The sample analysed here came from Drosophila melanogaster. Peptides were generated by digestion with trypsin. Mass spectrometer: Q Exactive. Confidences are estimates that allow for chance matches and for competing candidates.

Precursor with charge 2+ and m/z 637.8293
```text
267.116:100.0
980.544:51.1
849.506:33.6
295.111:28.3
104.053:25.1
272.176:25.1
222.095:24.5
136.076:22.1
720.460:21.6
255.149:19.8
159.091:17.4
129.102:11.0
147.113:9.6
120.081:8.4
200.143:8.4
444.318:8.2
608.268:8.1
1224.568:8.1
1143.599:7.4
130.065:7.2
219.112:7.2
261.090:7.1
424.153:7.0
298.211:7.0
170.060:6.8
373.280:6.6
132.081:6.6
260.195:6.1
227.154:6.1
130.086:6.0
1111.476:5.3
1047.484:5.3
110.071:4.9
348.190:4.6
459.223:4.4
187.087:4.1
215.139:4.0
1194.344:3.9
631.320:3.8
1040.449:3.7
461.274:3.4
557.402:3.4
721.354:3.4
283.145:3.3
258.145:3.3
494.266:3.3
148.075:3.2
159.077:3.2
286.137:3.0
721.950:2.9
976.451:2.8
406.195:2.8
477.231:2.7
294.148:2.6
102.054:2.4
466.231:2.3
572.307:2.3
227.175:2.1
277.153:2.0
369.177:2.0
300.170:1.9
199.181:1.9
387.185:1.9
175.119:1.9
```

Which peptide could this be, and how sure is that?
1. MYMEYLALIK [0.99]

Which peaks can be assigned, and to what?
a2 at 267.12, y8 at 980.54, y7 at 849.51, b2 at 295.11, Imm-M at 104.05, Imm-Y at 136.08, y6 at 720.46, y1-H2O at 129.10, y1 at 147.11, y4 at 444.32, y9 at 1143.60, internal ME at 261.09, internal YME at 424.15, internal LAL at 298.21, y3 at 373.28, y2 at 260.20, y1-NH3 at 130.09, internal YLA at 348.19, internal YLAL at 461.27, y5 at 557.40, internal EYL at 406.20, internal EYLA at 477.23, Imm-E at 102.05, y9^2+ at 572.31, internal LI at 227.18, internal YL at 277.15, internal LI-CO at 199.18

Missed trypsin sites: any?
None were missed.

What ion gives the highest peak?
m/z 267.116 represents a2, namely the first 2 residues (MY), charge 1+, minus CO.

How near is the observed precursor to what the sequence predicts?
Expected m/z 637.8298; deviation -0.8 ppm.

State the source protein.
AT20528p (CG3213, A9UN17), residues 52 to 61 (not unique: other genes encoding it, 1).